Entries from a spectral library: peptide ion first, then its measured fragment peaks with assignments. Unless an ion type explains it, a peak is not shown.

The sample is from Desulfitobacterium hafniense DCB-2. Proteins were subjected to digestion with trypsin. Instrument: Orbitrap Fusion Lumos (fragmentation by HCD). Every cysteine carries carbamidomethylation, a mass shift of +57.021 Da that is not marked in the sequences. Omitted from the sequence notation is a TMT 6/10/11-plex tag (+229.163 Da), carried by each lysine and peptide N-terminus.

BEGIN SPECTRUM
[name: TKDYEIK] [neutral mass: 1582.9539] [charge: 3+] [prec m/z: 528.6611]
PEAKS
230.17 [72.5] <tag ion> | 331.22 [8.2] <b1> | 376.28 [48.1] <y1> | 402.26 [100.0] <b3(2+)> | 483.79 [8.1] <b4(2+)> |
489.36 [32.3] <y2> | 548.31 [36.2] <b5(2+)> | 604.85 [9.3] <b6(2+)> | 605.35 [10.1] <b6(2+) 13C> | 618.41 [19.1] <y3> |
627.38 [7.2] <y6(2+)> | 627.88 [11.1] <y6(2+) 13C> | 781.47 [57.8] <y4> | 803.51 [12.1] <b3> | 896.50 [13.3] <y5> |
1067.62 [5.2] <a5> | 1095.62 [14.2] <b5>
END SPECTRUM
How sure: firm, 99%

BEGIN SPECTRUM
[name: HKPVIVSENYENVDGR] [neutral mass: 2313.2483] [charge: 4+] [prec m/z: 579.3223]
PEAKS
102.06 [8.3] <Imm-E> | 136.08 [65.9] <Imm-Y> | 158.09 [9.0] <y1-17> | 175.12 [9.4] <y1> | 189.09 [5.2] <SE-28 internal> |
199.07 [3.4] <SE-18 internal> | 215.12 [6.8] <y2-17> | 217.08 [6.9] <SE internal> | 226.08 [6.5] <EN-18 internal> | 230.17 [22.8] <tag ion> |
232.14 [78.9] <y2> | 244.09 [5.3] <EN internal> | 265.12 [4.5] <YE-28 internal> | 293.12 [3.8] <YE internal> | 307.54 [9.1] <b4(3+)> |
330.14 [6.8] <y3-17> | 331.13 [3.8] <SEN internal> | 339.24 [3.3] <a1> | 347.17 [26.4] <y3> | 362.75 [41.9] <b2(2+)> |
367.23 [9.8] <b1> | 411.28 [5.9] <b3(2+)> | 446.24 [13.3] <y4> | 460.81 [90.6] <b4(2+)> | 517.35 [100.0] <b5(2+)> |
543.26 [11.8] <y5-17> | 560.28 [58.0] <y5> | 566.89 [53.5] <b6(2+)> | 601.40 [26.3] <b7-18(2+)> | 610.40 [23.4] <b7(2+)> |
665.92 [11.7] <b8-18(2+)> | 671.31 [11.7] <y6-18> | 672.30 [3.7] <y6-17> | 674.93 [29.4] <b8(2+)> | 689.33 [38.7] <y6> |
722.94 [3.7] <b9-18(2+)> | 723.44 [4.7] <b9-17(2+)> | 724.49 [9.8] <b2> | 731.95 [46.4] <b9(2+)> | 852.39 [15.6] <y7> |
920.61 [3.8] <b4> | 949.41 [3.7] <y8-17> | 966.43 [8.3] <y8> | 1033.70 [4.6] <b5>
END SPECTRUM
How sure: firm, 99%

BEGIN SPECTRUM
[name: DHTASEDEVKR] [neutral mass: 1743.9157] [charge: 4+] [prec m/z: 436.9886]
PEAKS
102.06 [6.3] <Imm-E> | 110.07 [55.2] <Imm-H> | 145.10 [15.8] <TA-28 internal> | 158.09 [5.4] <y1-17> | 173.09 [6.2] <TA internal> |
175.12 [37.1] <y1> | 189.09 [9.6] <SE-28 internal> | 199.07 [4.4] <SE-18 internal> | 217.08 [11.8] <SE internal> | 227.07 [4.5] <ED-18 internal> |
230.17 [44.6] <tag ion> | 232.63 [10.1] <b2-18(2+)> | 241.63 [49.8] <b2(2+)> | 245.08 [10.2] <ED internal> | 283.15 [41.8] <b3-18(2+)> |
292.16 [15.7] <b3(2+)> | 316.23 [13.3] <y3(2+)> | 318.67 [9.3] <b4-18(2+)> | 332.11 [7.4] <SED internal> | 345.20 [100.0] <b1> |
362.19 [6.3] <b5-18(2+)> | 380.75 [40.2] <y4(2+)> | 429.75 [4.3] <y5-17(2+)> | 432.49 [4.9] <prec-18(4+)> | 432.74 [5.9] <prec-17(4+)> |
432.99 [5.3] <prec-17(4+) 13C> | 454.26 [30.3] <a2> | 461.15 [4.2] <SEDE internal> | 464.25 [9.2] <b2-18> | 482.26 [64.8] <b2> |
484.22 [7.1] <b7-18(2+)> | 502.78 [11.4] <y6(2+)> | 515.35 [17.9] <y2-17> | 546.30 [52.2] <y7(2+)> | 572.81 [4.3] <y8-18(2+)> |
581.82 [34.2] <y8(2+)> | 614.42 [6.2] <y3-17> | 632.34 [7.8] <y9(2+)> | 632.84 [9.2] <y9(2+) 13C> | 858.49 [5.2] <y5-17>
END SPECTRUM
How sure: firm, 99%

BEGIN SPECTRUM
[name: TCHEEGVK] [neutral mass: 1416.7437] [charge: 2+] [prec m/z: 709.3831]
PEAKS
110.07 [9.6] <Imm-H> | 230.17 [100.0] <tag ion> | 267.11 [6.4] <HE internal> | 298.10 [15.3] <CH internal> | 303.22 [17.8] <a1> |
331.22 [35.1] <b1> | 376.28 [59.6] <y1> | 427.14 [9.3] <CHE internal> | 463.26 [18.6] <a2> | 475.35 [13.4] <y2> |
491.25 [34.9] <b2> | 532.37 [60.1] <y3> | 556.18 [5.7] <CHEE internal> | 600.32 [31.6] <a3> | 628.31 [36.8] <b3> |
643.40 [12.4] <y4-18> | 661.41 [48.6] <y4> | 700.38 [20.4] <prec-18(2+)> | 729.36 [20.7] <a4> | 757.35 [47.4] <b4> |
772.44 [9.6] <y5-18> | 790.45 [46.7] <y5> | 858.40 [14.9] <a5> | 868.38 [5.1] <b5-18> | 886.40 [44.9] <b5> |
927.51 [33.2] <y6> | 943.42 [40.4] <b6> | 1014.49 [27.8] <a7> | 1042.49 [38.5] <b7> | 1087.54 [24.2] <y7>
END SPECTRUM
How sure: firm, 99%

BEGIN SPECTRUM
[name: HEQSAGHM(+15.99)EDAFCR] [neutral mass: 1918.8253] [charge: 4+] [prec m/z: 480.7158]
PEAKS
101.07 [9.5] <Imm-Q> | 102.06 [24.7] <Imm-E> | 110.07 [100.0] <Imm-H> | 120.08 [23.6] <Imm-F> | 133.04 [10.4] <Imm-C(cam)> |
158.09 [4.8] <y1-17> | 167.09 [18.5] <GH-28 internal> | 175.12 [19.2] <y1> | 184.12 [16.8] <b1(2+)> | 195.09 [14.1] <GH internal> |
230.17 [47.6] <tag ion> | 248.64 [6.2] <b2(2+)> | 266.13 [7.1] <AGH internal> | 312.67 [22.3] <b3(2+)> | 318.12 [24.0] <y2-17> |
335.15 [22.2] <y2> | 339.24 [20.6] <a1> | 347.18 [7.6] <b4-18(2+)> | 353.16 [7.5] <SAGH internal> | 356.19 [13.6] <b4(2+)> |
367.23 [81.8] <b1> | 382.70 [4.9] <b5-18(2+)> | 411.21 [5.5] <b6-18(2+)> | 411.70 [4.0] <b6-17(2+)> | 420.22 [7.8] <b6(2+)> |
465.19 [6.5] <y3-17> | 468.28 [8.0] <a2> | 488.75 [6.9] <b7(2+)> | 496.27 [33.1] <b2> | 553.26 [53.5] <y4> |
624.33 [6.8] <b3> | 668.28 [27.9] <y5> | 779.31 [8.7] <y6-18> | 782.40 [5.9] <b5> | 797.33 [27.5] <y6> |
822.40 [6.2] <b6-17> | 839.42 [22.4] <b6> | 880.36 [36.3] <y7-64> | 944.37 [4.2] <y7>
END SPECTRUM
How sure: firm, 99%